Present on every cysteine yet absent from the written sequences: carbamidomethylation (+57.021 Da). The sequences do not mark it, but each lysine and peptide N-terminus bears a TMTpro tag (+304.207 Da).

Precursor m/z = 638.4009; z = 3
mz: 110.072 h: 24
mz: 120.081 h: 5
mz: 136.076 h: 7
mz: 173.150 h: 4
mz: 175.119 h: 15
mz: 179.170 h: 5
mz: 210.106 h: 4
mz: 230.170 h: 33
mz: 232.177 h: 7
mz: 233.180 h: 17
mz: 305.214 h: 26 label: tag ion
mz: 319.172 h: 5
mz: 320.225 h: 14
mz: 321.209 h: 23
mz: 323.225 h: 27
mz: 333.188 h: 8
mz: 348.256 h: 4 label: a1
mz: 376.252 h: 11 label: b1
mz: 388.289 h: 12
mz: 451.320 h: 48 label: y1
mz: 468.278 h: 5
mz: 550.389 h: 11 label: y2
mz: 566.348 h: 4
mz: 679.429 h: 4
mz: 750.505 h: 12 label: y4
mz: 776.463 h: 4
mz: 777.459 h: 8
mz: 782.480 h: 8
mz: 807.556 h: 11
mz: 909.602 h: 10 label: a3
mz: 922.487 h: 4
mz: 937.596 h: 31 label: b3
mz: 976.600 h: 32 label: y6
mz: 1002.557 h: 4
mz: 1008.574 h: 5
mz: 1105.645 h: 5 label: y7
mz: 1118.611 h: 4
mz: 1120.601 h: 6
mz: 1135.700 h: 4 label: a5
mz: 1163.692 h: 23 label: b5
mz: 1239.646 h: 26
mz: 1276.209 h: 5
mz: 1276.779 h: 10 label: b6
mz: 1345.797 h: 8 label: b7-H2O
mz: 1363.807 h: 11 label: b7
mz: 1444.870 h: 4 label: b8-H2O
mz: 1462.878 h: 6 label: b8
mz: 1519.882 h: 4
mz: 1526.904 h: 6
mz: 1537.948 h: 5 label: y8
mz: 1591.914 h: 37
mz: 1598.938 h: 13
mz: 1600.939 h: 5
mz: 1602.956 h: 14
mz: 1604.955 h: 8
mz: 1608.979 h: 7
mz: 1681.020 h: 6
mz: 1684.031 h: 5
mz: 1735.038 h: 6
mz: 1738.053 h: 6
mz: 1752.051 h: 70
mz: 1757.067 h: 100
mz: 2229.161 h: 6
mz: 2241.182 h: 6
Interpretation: AKEPELSVK [confident]
Mods: only the fixed ones
Calculated mass: 1912.1815 Da
Intensity explained: 30%
Protein match: Endonuclease domain-containing 1 protein (ENDOD1, A0A9F2R5K4)
Species: Python bivittatus
Stretches of unproven order: P4-E5

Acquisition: The sample was prepared from Python bivittatus. Digestion enzyme: trypsin. MS instrument: Q Exactive HF-X. Peaks come from MaxQuant's processed lists, in which most multiply charged fragments are given as 1+.